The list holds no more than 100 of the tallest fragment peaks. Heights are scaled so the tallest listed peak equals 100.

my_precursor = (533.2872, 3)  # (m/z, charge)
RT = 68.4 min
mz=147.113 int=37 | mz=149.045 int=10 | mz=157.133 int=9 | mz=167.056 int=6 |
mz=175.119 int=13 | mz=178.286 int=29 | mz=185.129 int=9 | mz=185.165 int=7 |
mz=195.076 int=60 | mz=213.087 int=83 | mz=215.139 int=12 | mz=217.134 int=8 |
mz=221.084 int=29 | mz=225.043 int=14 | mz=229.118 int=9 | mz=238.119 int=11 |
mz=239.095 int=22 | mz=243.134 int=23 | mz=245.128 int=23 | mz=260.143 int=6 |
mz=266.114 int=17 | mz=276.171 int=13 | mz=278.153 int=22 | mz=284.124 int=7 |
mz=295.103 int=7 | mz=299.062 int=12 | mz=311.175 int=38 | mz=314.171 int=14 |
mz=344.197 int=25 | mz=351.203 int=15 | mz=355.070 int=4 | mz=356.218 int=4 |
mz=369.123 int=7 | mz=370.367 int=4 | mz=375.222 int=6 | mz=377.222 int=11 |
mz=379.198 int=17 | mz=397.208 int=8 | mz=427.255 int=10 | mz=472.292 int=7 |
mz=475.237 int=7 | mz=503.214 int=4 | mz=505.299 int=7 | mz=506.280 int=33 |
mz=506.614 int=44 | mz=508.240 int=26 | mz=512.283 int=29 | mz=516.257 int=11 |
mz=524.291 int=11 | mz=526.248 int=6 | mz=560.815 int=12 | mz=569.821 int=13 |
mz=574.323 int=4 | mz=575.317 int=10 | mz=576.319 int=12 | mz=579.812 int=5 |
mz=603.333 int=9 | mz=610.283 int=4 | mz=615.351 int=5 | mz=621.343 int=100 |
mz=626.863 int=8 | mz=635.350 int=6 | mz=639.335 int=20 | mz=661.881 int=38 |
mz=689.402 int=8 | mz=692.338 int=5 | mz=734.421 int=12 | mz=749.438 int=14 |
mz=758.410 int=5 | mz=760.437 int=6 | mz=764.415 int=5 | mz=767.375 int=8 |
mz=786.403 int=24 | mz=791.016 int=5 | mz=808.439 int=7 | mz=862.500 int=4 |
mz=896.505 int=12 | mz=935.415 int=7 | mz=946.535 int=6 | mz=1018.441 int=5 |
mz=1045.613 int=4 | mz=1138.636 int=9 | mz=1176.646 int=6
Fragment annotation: 147.113 is y1; 278.153 is y2; 377.222 is y3; 524.291 is y4; 621.343 is y5; 311.175 is y5++; 749.438 is y6; 375.222 is y6++; 896.505 is y7; 505.299 is y8++; 1138.636 is y9; 569.821 is y9++; 661.881 is y11++; 260.143 is y2-H2O; 506.280 is y4-H2O; 560.815 is y9-H2O++; 314.171 is internal ALE; 344.197 is internal PFV; 356.218 is internal LEL; 427.255 is internal ALEL; 472.292 is internal KPFV; 475.237 is internal PFVM
Suggested sequence: QM(+15.99)ALELFKPFVMK
Chance of being right: 0.99
Runners-up: none
PTMs: oxidation on M2
Elemental formula: C75H120N16O18S2
Cleavages seen: 10 of 12
Observed mass: 1596.840 Da

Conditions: Conditions of this sample: organism: Bacillus subtilis; material: purified RNA polymerase complex; genotype: RNAP from helD and rpoE (delta) deletion strain; treatment: delta and HelD added; extract: unfractionated digest (10%). Digestion: trypsin. Spectrometer: Orbitrap Fusion Lumos.